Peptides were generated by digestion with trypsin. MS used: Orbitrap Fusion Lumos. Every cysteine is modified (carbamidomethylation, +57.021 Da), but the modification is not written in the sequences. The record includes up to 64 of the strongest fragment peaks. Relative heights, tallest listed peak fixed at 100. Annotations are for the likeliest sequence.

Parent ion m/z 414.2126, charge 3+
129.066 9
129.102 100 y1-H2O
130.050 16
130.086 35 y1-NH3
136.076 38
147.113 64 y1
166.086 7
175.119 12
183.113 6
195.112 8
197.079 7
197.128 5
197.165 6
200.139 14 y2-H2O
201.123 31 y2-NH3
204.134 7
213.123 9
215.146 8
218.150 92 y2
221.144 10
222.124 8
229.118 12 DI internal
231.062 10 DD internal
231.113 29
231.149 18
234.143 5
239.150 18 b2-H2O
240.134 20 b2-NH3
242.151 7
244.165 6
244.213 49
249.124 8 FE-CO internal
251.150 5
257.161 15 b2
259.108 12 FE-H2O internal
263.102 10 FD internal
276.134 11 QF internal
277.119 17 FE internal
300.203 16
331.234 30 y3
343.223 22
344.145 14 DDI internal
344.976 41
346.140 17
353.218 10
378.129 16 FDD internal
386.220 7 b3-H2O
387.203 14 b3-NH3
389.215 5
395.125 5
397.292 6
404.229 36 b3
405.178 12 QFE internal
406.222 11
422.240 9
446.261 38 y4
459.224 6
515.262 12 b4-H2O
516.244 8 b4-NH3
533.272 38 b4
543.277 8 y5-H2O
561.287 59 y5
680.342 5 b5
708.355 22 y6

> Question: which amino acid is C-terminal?
K = lysine.

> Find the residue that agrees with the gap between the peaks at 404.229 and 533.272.
The gap is 129.043, which matches glutamate (E), residue mass 129.043.

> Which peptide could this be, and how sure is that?
KQFEFDDIAK - very strong, 99%